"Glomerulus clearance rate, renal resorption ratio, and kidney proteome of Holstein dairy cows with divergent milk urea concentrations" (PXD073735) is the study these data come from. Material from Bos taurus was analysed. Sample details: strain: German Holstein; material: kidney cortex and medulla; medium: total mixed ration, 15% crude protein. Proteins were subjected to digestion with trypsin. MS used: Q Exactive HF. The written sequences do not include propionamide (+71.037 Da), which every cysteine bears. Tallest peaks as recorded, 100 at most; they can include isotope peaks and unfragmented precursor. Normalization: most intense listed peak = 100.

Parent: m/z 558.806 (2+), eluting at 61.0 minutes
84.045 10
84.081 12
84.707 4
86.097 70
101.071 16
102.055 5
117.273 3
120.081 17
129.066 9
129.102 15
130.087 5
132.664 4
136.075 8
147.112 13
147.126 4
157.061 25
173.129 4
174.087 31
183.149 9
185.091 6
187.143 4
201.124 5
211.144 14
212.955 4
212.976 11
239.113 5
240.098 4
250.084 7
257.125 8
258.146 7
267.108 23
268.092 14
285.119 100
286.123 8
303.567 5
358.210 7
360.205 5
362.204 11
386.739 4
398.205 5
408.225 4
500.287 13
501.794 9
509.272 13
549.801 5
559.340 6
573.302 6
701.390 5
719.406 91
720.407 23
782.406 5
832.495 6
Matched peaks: 84.045 (immonium Q-NH3) | 84.081 (immonium K-NH3) | 86.097 (immonium L/I) | 101.071 (immonium Q) | 120.081 (immonium F) | 129.066 (a1) | 129.102 (y1-H2O) | 130.087 (y1-NH3) | 147.112 (y1) | 157.061 (b1) | 183.149 (int IP-CO) | 211.144 (int IP) | 257.125 (a2) | 258.146 (y2-NH3) | 267.108 (b2-H2O) | 268.092 (b2-NH3) | 285.119 (b2) | 286.123 (b2 13C) | 358.210 (int PIF) | 360.205 (y6^2) | 362.204 (y3) | 398.205 (b3) | 509.272 (y4) | 549.801 (p-H2O^2) | 573.302 (int PIFSQ) | 701.390 (y6-H2O) | 719.406 (y6) | 720.407 (y6 13C) | 832.495 (y7)
Best hit: [Formyl]-QQIPIFSQK
Conf.: 0.90
Runners-up: none found
Explained intensity: 78% | Bond coverage: 6 of 8 | Source protein: Omega-amidase NIT2 (NIT2, Q2T9R6) | Taxon: Bos taurus